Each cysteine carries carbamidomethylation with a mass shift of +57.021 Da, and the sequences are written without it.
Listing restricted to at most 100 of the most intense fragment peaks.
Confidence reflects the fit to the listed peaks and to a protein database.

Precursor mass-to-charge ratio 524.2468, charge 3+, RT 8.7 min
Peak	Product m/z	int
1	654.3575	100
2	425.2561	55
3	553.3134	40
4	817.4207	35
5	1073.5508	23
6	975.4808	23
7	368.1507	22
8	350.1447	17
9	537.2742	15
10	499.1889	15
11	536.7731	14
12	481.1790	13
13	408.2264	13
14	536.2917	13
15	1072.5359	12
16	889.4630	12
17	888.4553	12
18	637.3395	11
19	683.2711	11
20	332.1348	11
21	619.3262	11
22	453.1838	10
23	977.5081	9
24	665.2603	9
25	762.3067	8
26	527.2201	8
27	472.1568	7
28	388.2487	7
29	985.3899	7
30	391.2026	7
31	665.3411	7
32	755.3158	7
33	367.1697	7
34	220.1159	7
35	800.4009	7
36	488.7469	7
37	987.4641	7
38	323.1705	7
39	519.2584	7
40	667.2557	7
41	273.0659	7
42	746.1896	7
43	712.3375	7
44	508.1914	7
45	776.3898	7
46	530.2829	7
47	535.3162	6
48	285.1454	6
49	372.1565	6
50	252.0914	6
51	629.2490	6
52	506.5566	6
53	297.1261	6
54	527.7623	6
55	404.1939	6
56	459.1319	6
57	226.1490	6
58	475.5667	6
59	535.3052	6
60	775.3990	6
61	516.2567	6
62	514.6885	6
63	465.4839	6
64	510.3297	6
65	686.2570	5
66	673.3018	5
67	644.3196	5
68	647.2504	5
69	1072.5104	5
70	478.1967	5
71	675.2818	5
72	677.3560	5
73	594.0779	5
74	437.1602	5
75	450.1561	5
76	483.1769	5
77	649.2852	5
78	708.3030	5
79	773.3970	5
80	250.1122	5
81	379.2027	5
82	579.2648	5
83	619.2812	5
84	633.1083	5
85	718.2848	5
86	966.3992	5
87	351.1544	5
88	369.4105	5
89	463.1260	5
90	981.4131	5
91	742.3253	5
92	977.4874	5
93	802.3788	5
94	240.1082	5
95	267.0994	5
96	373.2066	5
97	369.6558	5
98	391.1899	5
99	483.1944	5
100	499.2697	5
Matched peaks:
- 350.1447: b3-18
- 367.1697: int TQH
- 368.1507: b3
- 379.2027: int QHL
- 408.2264: y3-17
- 425.2561: y3
- 481.1790: b4-18
- 499.1889: b4
- 527.7623: y9-18^2
- 535.3052: y4-18
- 536.7731: y9^2
- 537.2742: y9^2+i
- 553.3134: y4
- 654.3575: y5
- 665.2603: b6-18
- 683.2711: b6
- 712.3375: y12-18^2
- 817.4207: y6
- 888.4553: y7
- 889.4630: y7+i
- 975.4808: y8
- 1072.5359: y9
Putative IDs: {"EHTMPSAYTQHLR": 0.99}
PTMs: none
Formula: C67H103N21O21S
Mass error: -11.0 ppm
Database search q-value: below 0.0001
Stretches of unproven order: E1-T3, H11-R13

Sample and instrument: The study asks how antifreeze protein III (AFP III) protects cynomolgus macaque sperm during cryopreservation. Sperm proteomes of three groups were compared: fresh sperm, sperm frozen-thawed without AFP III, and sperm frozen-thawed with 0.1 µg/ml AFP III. Peptides were produced with trypsin as the protease. MS/MS acquired on timsTOF Pro.